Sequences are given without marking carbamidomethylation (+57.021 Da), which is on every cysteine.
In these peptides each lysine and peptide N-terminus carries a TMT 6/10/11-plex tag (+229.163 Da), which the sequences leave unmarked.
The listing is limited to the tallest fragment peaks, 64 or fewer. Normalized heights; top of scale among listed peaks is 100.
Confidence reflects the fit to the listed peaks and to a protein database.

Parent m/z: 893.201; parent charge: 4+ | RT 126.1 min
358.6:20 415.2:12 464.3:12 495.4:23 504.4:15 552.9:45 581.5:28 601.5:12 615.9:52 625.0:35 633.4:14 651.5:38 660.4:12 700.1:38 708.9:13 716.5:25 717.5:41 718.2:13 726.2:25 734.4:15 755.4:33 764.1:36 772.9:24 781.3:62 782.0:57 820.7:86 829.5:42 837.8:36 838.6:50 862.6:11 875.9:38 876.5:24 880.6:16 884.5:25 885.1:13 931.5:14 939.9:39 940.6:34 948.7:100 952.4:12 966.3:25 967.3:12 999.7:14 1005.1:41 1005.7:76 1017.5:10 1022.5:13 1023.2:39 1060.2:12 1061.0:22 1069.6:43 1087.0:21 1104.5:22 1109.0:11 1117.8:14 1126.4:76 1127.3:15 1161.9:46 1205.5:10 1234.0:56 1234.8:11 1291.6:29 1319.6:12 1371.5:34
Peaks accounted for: 504.4 y2, 633.4 y3, 734.4 y4, 862.6 y5, 999.7 y6, 700.1 y10²⁺, 764.1 y11²⁺, 820.7 y12²⁺, 884.5 y13²⁺, 948.7 y14²⁺, 1005.1 y15²⁺, 1126.4 y17²⁺, 1161.9 y18²⁺, 1205.5 y19²⁺, 1234.0 y20²⁺, 1371.5 y22²⁺, 952.4 y23³⁺, 464.3 b2, 601.5 b3, 829.5 b5, 415.2 b5²⁺, 495.4 b6²⁺, 1104.5 b7, 552.9 b7²⁺, 581.5 b8²⁺, 625.0 b9²⁺, 1319.6 b10, 660.4 b10²⁺, 717.5 b11²⁺, 781.3 b12²⁺, 837.8 b13²⁺, 966.3 b15²⁺, 1022.5 b16²⁺, 1087.0 b17²⁺, 716.5 b4 or y4-H2O, 1291.6 y21²⁺ or a10
Call: AYHDLCDGSANQLQQLQSQLAHQTEQK (confidence 99%)
Modifications: only the fixed ones | Monoisotopic mass: 3568.7734 Da | Protein: Microtubule-actin cross-linking factor 1, isoforms 1/2/3/4/5 (MACF1, Q9UPN3) | Location: 1517-1543 | Species: Homo sapiens | Measured neutral mass: 3568.775 Da | Order taken from the database: A1-Y2, S18-A21, Q26-K27

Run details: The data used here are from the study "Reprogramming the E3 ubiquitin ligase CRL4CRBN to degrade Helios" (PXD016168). Origin (species): Homo sapiens. Conditions of this sample: run type: fraction series; strain: Jurkat; material: cells; health: T-cell acute lymphoblastic leukemia cell line; time: 4 hours; tmt channels: vehicle (DMSO) x3, ALV1 1 µM, ALV2 1 µM; fraction: 22. Protease: trypsin. For these measurements the instrument was Orbitrap Fusion Lumos and fragmentation was done by CID. MS2 resolution: low (0.5 m/z tolerance).